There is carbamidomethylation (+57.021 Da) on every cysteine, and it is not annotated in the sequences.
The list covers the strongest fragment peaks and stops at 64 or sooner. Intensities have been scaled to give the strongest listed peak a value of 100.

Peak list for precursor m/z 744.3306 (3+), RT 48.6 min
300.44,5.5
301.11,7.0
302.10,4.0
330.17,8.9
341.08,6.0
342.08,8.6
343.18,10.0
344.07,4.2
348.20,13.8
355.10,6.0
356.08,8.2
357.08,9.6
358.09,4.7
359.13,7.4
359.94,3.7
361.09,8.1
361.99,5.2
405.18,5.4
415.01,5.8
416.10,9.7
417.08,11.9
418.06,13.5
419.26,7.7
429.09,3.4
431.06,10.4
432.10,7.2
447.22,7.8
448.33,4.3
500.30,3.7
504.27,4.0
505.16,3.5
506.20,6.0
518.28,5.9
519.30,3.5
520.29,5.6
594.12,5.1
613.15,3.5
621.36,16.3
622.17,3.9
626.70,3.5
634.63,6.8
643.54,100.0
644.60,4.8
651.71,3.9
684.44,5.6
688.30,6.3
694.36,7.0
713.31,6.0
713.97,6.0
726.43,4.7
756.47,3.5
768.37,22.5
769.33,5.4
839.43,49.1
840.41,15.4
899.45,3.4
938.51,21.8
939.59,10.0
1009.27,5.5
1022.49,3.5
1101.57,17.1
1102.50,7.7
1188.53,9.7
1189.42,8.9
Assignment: DSESWDHSGGAGDSSRSPAGLR
ID confidence: probable
Modifications: none; Mass error: +2.9 ppm; Matched intensity: 12%; Bonds covered: 1 of 21; Protein match: Rabphilin-3A (RPH3A, Q9Y2J0); Position in protein: 247-268; Taxon: Homo sapiens
Peak identities: 416.10 = y4; 839.43 = b7-H2O; 840.41 = b7-H2O 13C

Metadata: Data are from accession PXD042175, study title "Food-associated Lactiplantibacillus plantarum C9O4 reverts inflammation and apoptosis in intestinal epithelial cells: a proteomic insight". The analysed material came from Homo sapiens. The sample: strain: NCM460; material: colonic epithelial cells; treatment: none (untreated); medium: M3Base medium with 10% FBS. The protease here was trypsin. How were the spectra acquired? On Orbitrap Fusion, using HCD. Fragment tolerance: 0.5 m/z.